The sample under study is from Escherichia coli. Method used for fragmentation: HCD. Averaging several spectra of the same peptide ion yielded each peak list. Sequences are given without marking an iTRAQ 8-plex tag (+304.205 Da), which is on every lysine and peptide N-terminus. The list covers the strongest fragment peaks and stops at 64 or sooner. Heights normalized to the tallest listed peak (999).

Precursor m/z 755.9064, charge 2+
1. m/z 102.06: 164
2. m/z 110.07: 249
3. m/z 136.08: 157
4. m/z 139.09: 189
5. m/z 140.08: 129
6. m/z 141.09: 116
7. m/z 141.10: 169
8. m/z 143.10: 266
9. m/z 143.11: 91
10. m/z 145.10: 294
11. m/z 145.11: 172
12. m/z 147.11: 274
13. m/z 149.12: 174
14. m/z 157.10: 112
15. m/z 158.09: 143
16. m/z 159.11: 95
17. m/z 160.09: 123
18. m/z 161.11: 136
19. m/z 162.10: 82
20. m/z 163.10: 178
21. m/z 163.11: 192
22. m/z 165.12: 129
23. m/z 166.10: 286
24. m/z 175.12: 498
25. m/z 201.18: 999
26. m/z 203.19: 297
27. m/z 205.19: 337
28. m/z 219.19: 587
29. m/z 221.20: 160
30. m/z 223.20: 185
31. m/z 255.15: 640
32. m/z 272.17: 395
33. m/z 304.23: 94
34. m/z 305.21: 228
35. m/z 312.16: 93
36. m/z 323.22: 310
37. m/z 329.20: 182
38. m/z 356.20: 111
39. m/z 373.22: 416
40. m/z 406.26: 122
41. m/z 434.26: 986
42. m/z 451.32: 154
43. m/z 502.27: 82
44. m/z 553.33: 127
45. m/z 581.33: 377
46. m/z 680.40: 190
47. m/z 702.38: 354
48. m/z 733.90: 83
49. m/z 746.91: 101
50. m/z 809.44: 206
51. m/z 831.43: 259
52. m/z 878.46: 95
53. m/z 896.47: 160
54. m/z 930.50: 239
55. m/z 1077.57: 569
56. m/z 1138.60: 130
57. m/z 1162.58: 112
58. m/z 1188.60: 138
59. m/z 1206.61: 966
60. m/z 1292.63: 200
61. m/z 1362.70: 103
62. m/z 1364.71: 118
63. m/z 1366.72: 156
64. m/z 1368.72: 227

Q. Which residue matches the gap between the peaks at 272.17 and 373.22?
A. The spacing of 101.05 matches threonine (T), whose residue mass is 101.05.

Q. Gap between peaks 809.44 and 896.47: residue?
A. Measured gap 87.03 versus residue mass 87.03: a match to serine (S).

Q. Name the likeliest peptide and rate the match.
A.
#1 EFVESLETPR (99%)

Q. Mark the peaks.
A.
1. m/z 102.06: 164 [immonium E]
2. m/z 110.07: 249 [?]
3. m/z 136.08: 157 [?]
4. m/z 139.09: 189 [?]
5. m/z 140.08: 129 [?]
6. m/z 141.09: 116 [?]
7. m/z 141.10: 169 [?]
8. m/z 143.10: 266 [?]
9. m/z 143.11: 91 [?]
10. m/z 145.10: 294 [?]
11. m/z 145.11: 172 [?]
12. m/z 147.11: 274 [?]
13. m/z 149.12: 174 [?]
14. m/z 157.10: 112 [?]
15. m/z 158.09: 143 [y1-NH3]
16. m/z 159.11: 95 [?]
17. m/z 160.09: 123 [?]
18. m/z 161.11: 136 [?]
19. m/z 162.10: 82 [?]
20. m/z 163.10: 178 [?]
21. m/z 163.11: 192 [?]
22. m/z 165.12: 129 [?]
23. m/z 166.10: 286 [?]
24. m/z 175.12: 498 [y1]
25. m/z 201.18: 999 [?]
26. m/z 203.19: 297 [?]
27. m/z 205.19: 337 [?]
28. m/z 219.19: 587 [?]
29. m/z 221.20: 160 [?]
30. m/z 223.20: 185 [?]
31. m/z 255.15: 640 [y2-NH3]
32. m/z 272.17: 395 [y2]
33. m/z 304.23: 94 [?]
34. m/z 305.21: 228 [intact tag]
35. m/z 312.16: 93 [?]
36. m/z 323.22: 310 [?]
37. m/z 329.20: 182 [?]
38. m/z 356.20: 111 [y3-NH3]
39. m/z 373.22: 416 [y3]
40. m/z 406.26: 122 [a1]
41. m/z 434.26: 986 [b1]
42. m/z 451.32: 154 [?]
43. m/z 502.27: 82 [y4]
44. m/z 553.33: 127 [a2]
45. m/z 581.33: 377 [b2]
46. m/z 680.40: 190 [b3]
47. m/z 702.38: 354 [y6]
48. m/z 733.90: 83 [?]
49. m/z 746.91: 101 [p-H2O(2+)]
50. m/z 809.44: 206 [b4]
51. m/z 831.43: 259 [y7]
52. m/z 878.46: 95 [b5-H2O]
53. m/z 896.47: 160 [b5]
54. m/z 930.50: 239 [y8]
55. m/z 1077.57: 569 [y9]
56. m/z 1138.60: 130 [b7]
57. m/z 1162.58: 112 [?]
58. m/z 1188.60: 138 [?]
59. m/z 1206.61: 966 [?]
60. m/z 1292.63: 200 [?]
61. m/z 1362.70: 103 [?]
62. m/z 1364.71: 118 [?]
63. m/z 1366.72: 156 [?]
64. m/z 1368.72: 227 [?]

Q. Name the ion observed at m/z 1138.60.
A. The signal at m/z 1138.60 is annotated b7: the first 7 residues (EFVESLE), charge 1+.

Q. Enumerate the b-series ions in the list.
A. b1, b2, b3, b4, b5 and b7.